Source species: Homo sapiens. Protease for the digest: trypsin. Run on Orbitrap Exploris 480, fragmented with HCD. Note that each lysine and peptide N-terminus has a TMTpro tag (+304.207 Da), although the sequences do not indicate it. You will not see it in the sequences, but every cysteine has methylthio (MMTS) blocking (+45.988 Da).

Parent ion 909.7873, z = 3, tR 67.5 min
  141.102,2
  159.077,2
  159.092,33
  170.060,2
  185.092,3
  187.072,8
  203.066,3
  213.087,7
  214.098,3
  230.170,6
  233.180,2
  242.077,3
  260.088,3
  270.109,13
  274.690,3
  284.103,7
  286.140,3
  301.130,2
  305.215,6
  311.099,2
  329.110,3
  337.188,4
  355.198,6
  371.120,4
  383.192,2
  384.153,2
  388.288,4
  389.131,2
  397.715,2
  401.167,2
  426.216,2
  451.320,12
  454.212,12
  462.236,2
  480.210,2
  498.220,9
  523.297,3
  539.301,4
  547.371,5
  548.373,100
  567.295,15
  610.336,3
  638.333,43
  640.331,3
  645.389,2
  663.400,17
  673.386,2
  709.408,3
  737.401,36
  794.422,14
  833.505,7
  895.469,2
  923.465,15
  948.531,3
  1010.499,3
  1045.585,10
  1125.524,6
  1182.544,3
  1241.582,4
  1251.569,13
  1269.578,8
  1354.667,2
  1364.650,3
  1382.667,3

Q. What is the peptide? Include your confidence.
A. CIAVGESDGSIWNPDGIDPK, probability 0.99

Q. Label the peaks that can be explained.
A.
  451.32 y1
  548.37 y2
  274.69 y2++
  663.40 y3
  833.51 y5
  948.53 y6
  1045.59 y7
  523.30 y7++
  454.21 b1
  567.30 b2
  638.33 b3
  737.40 b4
  794.42 b5
  923.47 b6
  1010.50 b7
  1125.52 b8
  1182.54 b9
  1269.58 b10
  1382.67 b11
  645.39 y3-H2O
  1251.57 b10-H2O
  1364.65 b11-H2O
  426.22 a1
  539.30 a2
  610.34 a3
  709.41 a4
  895.47 a6
  1241.58 a10
  1354.67 a11
  159.08 int(GE-CO)
  185.09 int(PD-CO)
  187.07 int(GE)
  203.07 int(SD)
  213.09 int(PD)
  242.08 int(SDG-H2O)
  260.09 int(SDG)
  270.11 int(PDG)
  286.14 int(VGE)
  301.13 int(WN)
  383.19 int(PDGI)
  384.15 int(NPDG)
  389.13 int(GESD)
  401.17 int(DGID)
  498.22 int(PDGID)
  159.09 immonium W
  305.22 whole tag

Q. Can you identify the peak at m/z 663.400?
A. That peak, m/z 663.400, is y3: the last 3 residues (DPK), charge 1+.

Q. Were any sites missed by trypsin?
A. No missed sites.

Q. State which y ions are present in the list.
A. y1, y2, y3, y5, y6 and y7.